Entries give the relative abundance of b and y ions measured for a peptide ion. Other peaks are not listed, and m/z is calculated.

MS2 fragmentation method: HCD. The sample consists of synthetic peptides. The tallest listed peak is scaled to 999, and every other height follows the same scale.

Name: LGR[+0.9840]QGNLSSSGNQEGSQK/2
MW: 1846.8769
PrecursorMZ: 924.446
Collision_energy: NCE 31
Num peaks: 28
147.113 60 y_1
171.113 60 b_2
275.171 50 y_2
328.198 280 b_3
362.203 90 y_3
419.225 340 y_4
456.257 70 b_4
513.278 20 b_5
548.267 220 y_5
611.289 40 y_12 2+
627.321 40 b_6
676.326 80 y_6
740.405 50 b_7
760.850 100 y_15 2+
790.369 80 y_7
827.437 20 b_8
839.393 20 y_16 2+
847.390 260 y_8
851.393 10 b_17 2+
867.904 20 y_17 2+
934.422 320 y_9
1021.454 519 y_10
1108.487 999 y_11
1221.571 270 y_12
1300.624 10 b_13
1335.614 120 y_13
1392.635 360 y_14
1520.694 120 y_15

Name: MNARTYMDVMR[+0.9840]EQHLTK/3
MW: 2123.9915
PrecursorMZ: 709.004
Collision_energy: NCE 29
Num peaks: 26
147.113 170 y_1
237.118 20 b_4 2+
246.091 20 b_2
248.160 310 y_2
361.245 110 y_3
378.206 30 y_6 2+
434.694 30 b_7 2+
456.749 40 y_7 2+
492.207 400 b_8 2+
498.303 160 y_4
522.269 110 y_8 2+
541.742 110 b_9 2+
571.803 80 y_9 2+
626.362 90 y_5
737.340 150 b_6
755.405 549 y_6
868.380 90 b_7
882.884 80 b_14 2+
912.490 180 y_7
939.426 20 b_15 2+
940.461 90 y_15 2+
983.407 999 b_8
989.950 80 b_16 2+
1043.530 150 y_8
1082.476 599 b_9
1213.516 190 b_10

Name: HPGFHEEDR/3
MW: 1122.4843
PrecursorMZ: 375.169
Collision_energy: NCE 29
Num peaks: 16
175.119 589 y_1
235.119 310 b_2
288.638 120 b_5 2+
290.146 350 y_2
292.140 30 b_3
343.149 759 y_5 2+
416.683 280 y_6 2+
419.188 430 y_3
439.209 290 b_4
445.194 470 y_7 2+
493.720 969 y_8 2+
548.231 999 y_4
576.268 30 b_5
685.290 569 y_5
832.358 200 y_6
889.380 440 y_7

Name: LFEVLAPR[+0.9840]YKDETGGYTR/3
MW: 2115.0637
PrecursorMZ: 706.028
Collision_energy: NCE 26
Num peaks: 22
261.160 470 b_2
390.202 380 b_3
489.271 200 b_4
513.746 30 y_9 2+
553.273 50 y_5
595.278 20 y_10 2+
602.355 70 b_5
654.321 60 y_6
673.392 70 b_6
673.820 20 y_11 2+
722.347 929 y_12 2+
757.865 769 y_13 2+
783.363 30 y_7
814.407 819 y_14 2+
863.942 519 y_15 2+
898.390 50 y_8
920.959 30 b_16 2+
928.463 999 y_16 2+
1001.997 110 y_17 2+
1026.485 20 y_9
1189.548 50 y_10
1443.686 30 y_12

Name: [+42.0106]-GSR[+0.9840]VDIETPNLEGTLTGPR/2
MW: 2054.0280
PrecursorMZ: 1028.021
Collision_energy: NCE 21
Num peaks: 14
272.172 60 y_2
329.193 110 y_3
344.156 220 b_3
430.241 80 y_4
443.225 490 b_4
558.252 360 b_5
671.336 509 b_6
701.394 200 y_7
800.378 250 b_7
901.426 400 b_8
1154.616 999 y_11
1255.664 639 y_12
1384.707 599 y_13
1612.818 100 y_15

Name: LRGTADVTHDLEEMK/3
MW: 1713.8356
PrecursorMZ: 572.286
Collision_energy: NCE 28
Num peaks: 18
147.113 220 y_1
278.153 310 y_2
407.196 30 y_3
407.725 30 b_8 2+
451.208 390 y_7 2+
476.254 50 b_9 2+
501.732 170 y_8 2+
533.767 360 b_10 2+
551.266 210 y_9 2+
590.309 170 b_11 2+
614.326 430 b_6
654.831 360 b_12 2+
713.394 160 b_7
719.352 999 b_13 2+
764.349 240 y_6
784.872 140 b_14 2+
814.442 220 b_8
901.408 200 y_7

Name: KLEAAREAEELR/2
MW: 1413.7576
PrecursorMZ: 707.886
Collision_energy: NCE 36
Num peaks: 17
175.119 519 y_1
242.186 20 b_2
288.203 999 y_2
371.229 30 b_3
417.246 150 y_3
522.775 300 y_9 2+
564.288 90 b_10 2+
587.297 40 y_10 2+
617.325 120 y_5
620.830 30 b_11 2+
643.839 100 y_11 2+
669.404 40 b_6
746.368 120 y_6
798.447 60 b_7
998.527 210 b_9
1127.569 549 b_10
1240.653 80 b_11

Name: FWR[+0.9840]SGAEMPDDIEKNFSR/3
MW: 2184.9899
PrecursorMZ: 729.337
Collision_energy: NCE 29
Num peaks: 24
175.119 20 y_1
262.151 20 y_2
334.155 490 b_2
409.219 30 y_3
447.246 30 y_7 2+
491.240 60 b_3
504.759 50 y_8 2+
523.262 80 y_4
562.273 10 y_9 2+
610.799 450 y_10 2+
651.357 70 y_5
676.319 290 y_11 2+
740.840 130 y_12 2+
776.359 100 y_13 2+
780.400 100 y_6
804.870 310 y_14 2+
848.386 999 y_15 2+
893.484 70 y_7
926.928 140 y_16 2+
1008.511 60 y_8
1123.538 30 y_9
1220.591 539 y_10
1351.631 60 y_11
1480.674 10 y_12

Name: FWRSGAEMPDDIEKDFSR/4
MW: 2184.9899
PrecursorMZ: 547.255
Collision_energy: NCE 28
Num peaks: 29
326.674 10 y_5 2+
334.155 10 b_2
353.177 10 b_6 2+
391.196 10 y_6 2+
407.863 210 y_10 3+
409.219 50 y_3
417.698 90 b_7 2+
447.738 40 y_7 2+
451.543 20 y_11 3+
483.219 20 b_8 2+
490.256 20 b_3
505.251 90 y_8 2+
524.246 60 y_4
562.765 90 y_9 2+
611.291 999 y_10 2+
618.288 120 y_16 3+
634.310 20 b_5
652.341 60 y_5
676.811 160 y_11 2+
680.314 270 y_17 3+
705.347 80 b_6
741.332 30 y_12 2+
781.384 70 y_6
834.389 350 b_7
894.468 20 y_7
965.430 70 b_8
1009.495 20 y_8
1124.522 20 y_9
1221.575 10 y_10

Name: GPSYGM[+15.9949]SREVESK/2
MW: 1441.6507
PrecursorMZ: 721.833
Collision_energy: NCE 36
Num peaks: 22
147.113 390 y_1
155.081 659 b_2
234.145 999 y_2
242.114 619 b_3
363.187 170 y_3
405.177 20 b_4
462.256 110 y_4
491.208 10 b_9 2+
519.748 20 y_9 2+
591.298 20 y_5
601.280 150 y_10 2+
605.264 20 b_11 2+
644.796 50 y_11 2+
693.322 100 y_12 2+
747.400 70 y_6
834.432 210 y_7
1038.488 350 y_9
1080.478 60 b_10
1201.552 130 y_10
1209.521 220 b_11
1288.584 170 y_11
1296.552 50 b_12

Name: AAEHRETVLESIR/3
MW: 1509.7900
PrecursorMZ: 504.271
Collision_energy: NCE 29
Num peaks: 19
143.081 70 b_2
175.119 30 y_1
309.184 20 y_5 2+
347.667 20 b_6 2+
375.235 70 y_3
398.191 110 b_7 2+
447.725 90 b_8 2+
504.278 999 y_4
551.814 60 y_9 2+
568.788 30 b_10 2+
612.304 10 b_11 2+
617.362 190 y_5
620.344 250 y_10 2+
684.865 330 y_11 2+
716.430 40 y_6
720.384 110 y_12 2+
795.374 20 b_7
817.478 20 y_7
894.443 40 b_8

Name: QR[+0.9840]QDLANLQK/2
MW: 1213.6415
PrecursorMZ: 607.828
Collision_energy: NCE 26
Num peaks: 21
147.113 300 y_1
275.171 270 y_2
286.151 220 b_2
357.182 30 b_6 2+
388.255 210 y_3
414.210 50 b_3
465.256 160 y_8 2+
470.746 20 b_8 2+
502.298 529 y_4
529.237 10 b_4
543.799 40 y_9 2+
573.336 999 y_5
642.321 30 b_5
686.420 370 y_6
713.358 30 b_6
801.446 599 y_7
827.401 40 b_7
929.505 769 y_8
940.485 30 b_8
1068.543 10 b_9
1086.590 10 y_9

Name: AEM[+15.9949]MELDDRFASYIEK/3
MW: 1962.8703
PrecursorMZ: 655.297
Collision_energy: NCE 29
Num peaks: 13
147.113 180 y_1
201.087 360 b_2
276.155 160 y_2
348.122 280 b_3
389.239 40 y_3
507.274 30 y_8 2+
564.788 519 y_9 2+
622.301 310 y_10 2+
639.335 30 y_5
678.843 480 y_11 2+
743.365 679 y_12 2+
808.885 999 y_13 2+
882.403 999 y_14 2+

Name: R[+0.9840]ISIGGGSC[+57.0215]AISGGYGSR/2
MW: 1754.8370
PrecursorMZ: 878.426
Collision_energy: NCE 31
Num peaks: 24
175.119 50 y_1
262.151 50 y_2
271.176 160 b_2
319.172 90 y_3
358.208 70 b_3
482.236 30 y_4
539.257 50 y_5
596.279 170 y_6
614.772 10 y_13 2+
643.283 60 y_14 2+
683.311 549 y_7
699.825 80 y_15 2+
743.341 60 y_16 2+
796.395 180 y_8
799.883 10 y_17 2+
867.432 150 y_9
1027.463 150 y_10
1114.495 110 y_11
1171.516 170 y_12
1228.537 290 y_13
1285.559 999 y_14
1398.643 130 y_15
1485.675 340 y_16
1598.759 10 y_17